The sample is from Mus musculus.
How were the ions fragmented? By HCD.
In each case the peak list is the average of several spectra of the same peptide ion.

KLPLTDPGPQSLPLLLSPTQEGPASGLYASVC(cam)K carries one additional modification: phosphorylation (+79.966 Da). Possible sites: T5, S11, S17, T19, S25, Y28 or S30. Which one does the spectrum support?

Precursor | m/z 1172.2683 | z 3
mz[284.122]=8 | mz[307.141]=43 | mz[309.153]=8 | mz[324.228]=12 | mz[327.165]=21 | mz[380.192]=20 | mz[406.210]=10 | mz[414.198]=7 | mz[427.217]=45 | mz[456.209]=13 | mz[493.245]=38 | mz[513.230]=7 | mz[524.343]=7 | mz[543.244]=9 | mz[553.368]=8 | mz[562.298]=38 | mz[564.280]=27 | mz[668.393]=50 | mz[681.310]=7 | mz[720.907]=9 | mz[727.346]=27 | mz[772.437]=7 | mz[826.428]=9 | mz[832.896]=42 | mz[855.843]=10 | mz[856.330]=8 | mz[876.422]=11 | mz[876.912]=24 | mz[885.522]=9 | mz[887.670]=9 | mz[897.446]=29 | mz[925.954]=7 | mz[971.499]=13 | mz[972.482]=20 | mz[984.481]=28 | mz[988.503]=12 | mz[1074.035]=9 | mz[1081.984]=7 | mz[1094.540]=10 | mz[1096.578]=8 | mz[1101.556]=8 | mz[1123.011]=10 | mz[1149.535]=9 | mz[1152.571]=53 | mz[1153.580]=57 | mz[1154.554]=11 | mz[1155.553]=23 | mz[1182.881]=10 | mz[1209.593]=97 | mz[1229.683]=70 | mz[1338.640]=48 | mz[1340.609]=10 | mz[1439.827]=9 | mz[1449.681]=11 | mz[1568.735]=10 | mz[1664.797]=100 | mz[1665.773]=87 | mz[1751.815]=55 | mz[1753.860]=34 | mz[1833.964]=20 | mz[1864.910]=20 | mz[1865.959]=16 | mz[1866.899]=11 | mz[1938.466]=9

The signal assigned to b5 at 553.368 and b6 at 668.393 is compatible with S11 and not with T5. The site that agrees with y17++ at 876.422, y17 at 1751.815 and y18 at 1864.910 is S11 and not S17. The ion evidence from y16++ at 832.896, y16 at 1664.797 and y17 at 1751.815 matches a modified S11 and not a modification on T19. The peptide is KLPLTDPGPQS(ph)LPLLLSPTQEGPASGLYASVC(cam)K, with the modification on S11.

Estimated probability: 0.98
What each peak is: 307.141 y2, 406.210 y3, 493.245 y4, 564.280 y5, 727.346 y6, 897.446 y8, 984.481 y9, 1152.571 y11, 1209.593 y12, 1338.640 y13, 1664.797 y16, 832.896 y16++, 1751.815 y17, 876.422 y17++, 1864.910 y18, 553.368 b5, 668.393 b6, 1153.580 b21++, 1449.681 y14-NH3, 1229.683 b12-H3PO4, 1439.827 b14-H3PO4, 1833.964 b17-NH3, 284.122 EGP internal, 309.153 PTQ-H2O internal, 324.228 LPL internal, 327.165 PTQ internal, 380.192 PGPQ internal, 414.198 SPTQ internal, 427.217 PLTD internal, 456.209 PTQE internal, 513.230 PTQEG internal, 524.343 PLLLS internal, 1665.773 y16 isotope